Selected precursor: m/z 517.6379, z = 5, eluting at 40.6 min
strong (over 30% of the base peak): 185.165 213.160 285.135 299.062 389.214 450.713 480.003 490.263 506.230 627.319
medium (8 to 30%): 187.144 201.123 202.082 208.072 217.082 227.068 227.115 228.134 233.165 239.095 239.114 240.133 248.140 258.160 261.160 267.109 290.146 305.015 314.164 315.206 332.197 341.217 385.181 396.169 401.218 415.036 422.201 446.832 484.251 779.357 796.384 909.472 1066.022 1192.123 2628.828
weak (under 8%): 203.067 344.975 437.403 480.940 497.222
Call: LVQFHFHWGSSDDQGSEHTVDR (confidence 90%)
Mods: none; Formula: C113H158N34O37; Theoretical neutral mass: 2583.1527 Da; Mass error: +0.2 ppm; Taxon: Bos taurus; Observed mass: 2583.153 Da; Residues the ladder does not order: L1-V2, F4-H7, W8-Q14, S16-E17, D21-R22
Annotated peaks: 185.165 is a2; 201.123 is internal-TV; 203.067 is internal-SD; 213.160 is b2; 217.082 is internal-SE; 228.134 is internal-VQ; 239.114 is internal-HT; 267.109 is internal-EH; 285.135 is internal-FH; 290.146 is y2; 314.164 is y5++; 341.217 is b3; 389.214 is y3; 422.201 is y7++; 450.713 is y8++; 490.263 is y4; 506.230 is y9-NH3++; 627.319 is y5; 909.472 is b7

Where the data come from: The sample material stems from Mus musculus. Conditions of this sample: material: recombinant PPP2R1A protein; treatment: 893-diazirine UV crosslinking; dose: 10 µM probe. enzyme=trypsin. Instrument = Q Exactive HF; fragmentation = HCD.